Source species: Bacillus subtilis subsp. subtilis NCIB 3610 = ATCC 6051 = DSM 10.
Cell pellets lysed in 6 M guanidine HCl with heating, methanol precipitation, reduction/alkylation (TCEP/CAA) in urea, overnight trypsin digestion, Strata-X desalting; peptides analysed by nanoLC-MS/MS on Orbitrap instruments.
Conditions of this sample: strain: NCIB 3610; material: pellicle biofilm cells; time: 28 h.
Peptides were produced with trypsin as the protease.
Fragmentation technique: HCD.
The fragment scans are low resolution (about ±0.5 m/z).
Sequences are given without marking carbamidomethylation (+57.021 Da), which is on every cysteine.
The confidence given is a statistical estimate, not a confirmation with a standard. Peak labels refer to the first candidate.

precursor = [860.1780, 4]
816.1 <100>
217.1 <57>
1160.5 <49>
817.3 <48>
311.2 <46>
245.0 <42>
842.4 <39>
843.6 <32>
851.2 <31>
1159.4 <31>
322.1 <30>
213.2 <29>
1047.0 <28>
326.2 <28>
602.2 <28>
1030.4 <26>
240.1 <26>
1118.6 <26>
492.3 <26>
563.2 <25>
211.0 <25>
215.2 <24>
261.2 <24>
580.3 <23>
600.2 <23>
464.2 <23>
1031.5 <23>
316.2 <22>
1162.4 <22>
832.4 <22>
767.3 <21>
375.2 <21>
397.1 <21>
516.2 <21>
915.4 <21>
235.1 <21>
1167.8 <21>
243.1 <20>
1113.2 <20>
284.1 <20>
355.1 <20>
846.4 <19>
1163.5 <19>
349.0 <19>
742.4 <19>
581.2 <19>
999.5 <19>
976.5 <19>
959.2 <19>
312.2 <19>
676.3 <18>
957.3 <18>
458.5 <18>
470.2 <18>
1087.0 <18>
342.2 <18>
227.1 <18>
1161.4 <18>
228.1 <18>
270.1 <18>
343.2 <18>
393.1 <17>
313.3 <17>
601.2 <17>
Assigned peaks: 322.1 y2, 464.2 a5, 563.2 b6, 580.3 y9^2, 767.3 y13^2, 915.4 y7, 1030.4 y8, 1113.2 y20^2, 1159.4 y9, 1162.4 y21^2
Call: AVSAYAPIDLLVNNAGTAYGGFIEDVPMEHFR
Conf.: 90%
PTMs: none
Molecular formula: C156H233N39O47S
Calculated mass: 3436.6762 Da
Precursor error: +2.0 ppm
Bond coverage: 8 of 31
Measured neutral mass: 3436.683 Da